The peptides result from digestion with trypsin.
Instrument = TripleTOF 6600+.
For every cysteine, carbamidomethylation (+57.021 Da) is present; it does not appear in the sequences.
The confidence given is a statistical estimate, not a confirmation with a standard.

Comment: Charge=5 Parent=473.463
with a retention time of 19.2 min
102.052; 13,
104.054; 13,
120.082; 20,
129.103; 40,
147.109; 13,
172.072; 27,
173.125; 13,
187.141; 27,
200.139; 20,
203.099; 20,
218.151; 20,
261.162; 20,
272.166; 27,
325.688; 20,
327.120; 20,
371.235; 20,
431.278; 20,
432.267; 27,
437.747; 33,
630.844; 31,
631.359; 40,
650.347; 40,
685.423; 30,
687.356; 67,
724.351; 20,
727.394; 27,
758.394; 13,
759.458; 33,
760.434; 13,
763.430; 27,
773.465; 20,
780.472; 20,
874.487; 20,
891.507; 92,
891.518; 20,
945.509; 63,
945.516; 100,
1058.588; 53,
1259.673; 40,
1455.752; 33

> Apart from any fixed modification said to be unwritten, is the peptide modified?
Negative.

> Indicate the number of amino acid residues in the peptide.
The peptide has 22 residues.

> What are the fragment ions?
129.103 y(1)-H2O
172.072 int. NG
200.139 b(2)
218.151 y(2)
261.162 b(5)++
325.688 b(6)++
432.267 b(4)-H2O
437.747 y(7)++
631.359 y(5)
687.356 y(13)++
759.458 y(6)
874.487 y(7)
891.507 b(8)
945.516 y(8)
1058.588 y(9)
1259.673 y(12)
1455.752 y(14)-NH3

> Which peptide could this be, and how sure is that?
#1 KAHLAEIQVNGGSIADKVQWAK 0.99

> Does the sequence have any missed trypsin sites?
2 missed: after K1 and K17.

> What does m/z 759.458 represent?
m/z 759.458 is due to y(6), that is, the last 6 residues (KVQWAK), charge 1+.

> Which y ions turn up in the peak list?
y2, y5, y6, y7, y8, y9, y12 and y13.

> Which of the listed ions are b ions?
b2, b5, b6 and b8.